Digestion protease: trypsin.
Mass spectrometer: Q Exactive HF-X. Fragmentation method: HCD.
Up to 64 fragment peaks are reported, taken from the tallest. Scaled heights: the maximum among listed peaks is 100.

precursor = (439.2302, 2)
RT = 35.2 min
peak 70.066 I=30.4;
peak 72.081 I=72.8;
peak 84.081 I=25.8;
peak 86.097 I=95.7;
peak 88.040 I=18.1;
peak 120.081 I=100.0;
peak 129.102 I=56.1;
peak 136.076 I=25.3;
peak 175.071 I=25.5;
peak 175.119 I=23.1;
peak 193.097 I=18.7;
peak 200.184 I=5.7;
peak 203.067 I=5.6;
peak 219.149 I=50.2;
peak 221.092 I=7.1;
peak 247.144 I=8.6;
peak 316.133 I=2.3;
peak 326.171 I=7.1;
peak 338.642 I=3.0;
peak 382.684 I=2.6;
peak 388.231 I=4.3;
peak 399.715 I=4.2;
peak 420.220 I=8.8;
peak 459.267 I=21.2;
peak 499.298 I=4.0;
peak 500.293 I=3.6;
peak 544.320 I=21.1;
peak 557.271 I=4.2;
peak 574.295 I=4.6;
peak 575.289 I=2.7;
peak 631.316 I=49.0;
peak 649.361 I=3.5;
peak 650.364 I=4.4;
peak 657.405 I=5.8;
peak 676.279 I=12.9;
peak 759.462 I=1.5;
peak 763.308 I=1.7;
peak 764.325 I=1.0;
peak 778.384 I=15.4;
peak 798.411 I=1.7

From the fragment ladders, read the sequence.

For the precursor at m/z 439.2302 in charge state 2+, the neutral mass is 876.446 Da.

y ions read from the C-terminal end; the starting point is water plus a proton (19.018):
y1 175.119: +156.101 = R
y? 459.267: +284.148 = a mass that would fit Q + R
y? 574.295: +115.028 = D
y? 631.316: +57.021 = G
y? 778.384: +147.068 = F
Step from the final y ion to the whole peptide (MH+): 99.07 = V

What the steps support is VFGD{284.148}R; they leave the rest open.

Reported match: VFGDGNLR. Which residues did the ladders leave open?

Gap 284.148 -> GNL (284.148)
The peptide's calculated mass is 876.445 Da.

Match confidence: near certain
Labelled peaks: 72.081: imm(V) | 86.097: imm(L/I) | 88.040: imm(D) | 120.081: imm(F) | 175.119: y1 | 219.149: a2 | 247.144: b2 | 459.267: y4 | 557.271: y5-NH3 | 574.295: y5 | 631.316: y6 | 778.384: y7